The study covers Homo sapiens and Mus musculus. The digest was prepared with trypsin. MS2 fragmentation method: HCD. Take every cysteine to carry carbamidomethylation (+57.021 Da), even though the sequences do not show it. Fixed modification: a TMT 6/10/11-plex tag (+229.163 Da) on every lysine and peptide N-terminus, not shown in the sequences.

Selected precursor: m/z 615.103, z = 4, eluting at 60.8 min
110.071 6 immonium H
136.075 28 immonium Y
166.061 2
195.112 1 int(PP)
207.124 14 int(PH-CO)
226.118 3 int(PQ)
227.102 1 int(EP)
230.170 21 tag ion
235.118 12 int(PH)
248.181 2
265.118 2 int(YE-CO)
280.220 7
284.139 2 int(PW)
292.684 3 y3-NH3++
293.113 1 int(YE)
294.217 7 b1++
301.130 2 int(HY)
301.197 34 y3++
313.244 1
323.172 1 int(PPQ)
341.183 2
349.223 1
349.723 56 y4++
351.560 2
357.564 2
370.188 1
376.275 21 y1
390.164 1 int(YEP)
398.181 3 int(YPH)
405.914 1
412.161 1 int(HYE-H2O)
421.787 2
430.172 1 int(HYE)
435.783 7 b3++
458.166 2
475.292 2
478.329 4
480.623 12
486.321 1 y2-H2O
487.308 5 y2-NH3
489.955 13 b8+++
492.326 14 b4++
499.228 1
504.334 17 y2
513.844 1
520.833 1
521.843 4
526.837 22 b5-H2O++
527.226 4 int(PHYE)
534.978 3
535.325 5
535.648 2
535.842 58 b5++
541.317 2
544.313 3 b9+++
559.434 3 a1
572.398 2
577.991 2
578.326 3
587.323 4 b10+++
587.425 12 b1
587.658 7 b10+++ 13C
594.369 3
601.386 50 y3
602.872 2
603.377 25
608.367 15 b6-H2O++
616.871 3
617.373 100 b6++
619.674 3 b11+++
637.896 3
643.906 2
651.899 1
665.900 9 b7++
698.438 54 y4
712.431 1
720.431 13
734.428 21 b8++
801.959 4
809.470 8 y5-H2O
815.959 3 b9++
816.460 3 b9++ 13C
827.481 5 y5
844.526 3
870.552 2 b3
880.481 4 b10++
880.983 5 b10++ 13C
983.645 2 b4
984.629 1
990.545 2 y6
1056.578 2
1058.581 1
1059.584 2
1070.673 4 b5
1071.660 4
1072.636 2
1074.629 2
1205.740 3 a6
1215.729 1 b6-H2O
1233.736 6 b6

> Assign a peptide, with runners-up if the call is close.
KPWLSYPHYEPPQK
How sure: very strong

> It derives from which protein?
Prenylcysteine oxidase 1 (Pcyox1, Q9CQF9, Mus musculus), residues 431 to 444.

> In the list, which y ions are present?
y1, y2, y3, y4, y5 and y6.

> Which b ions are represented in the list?
b1, b3, b4, b5, b6, b7, b8, b9, b10 and b11.

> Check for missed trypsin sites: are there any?
No site was missed.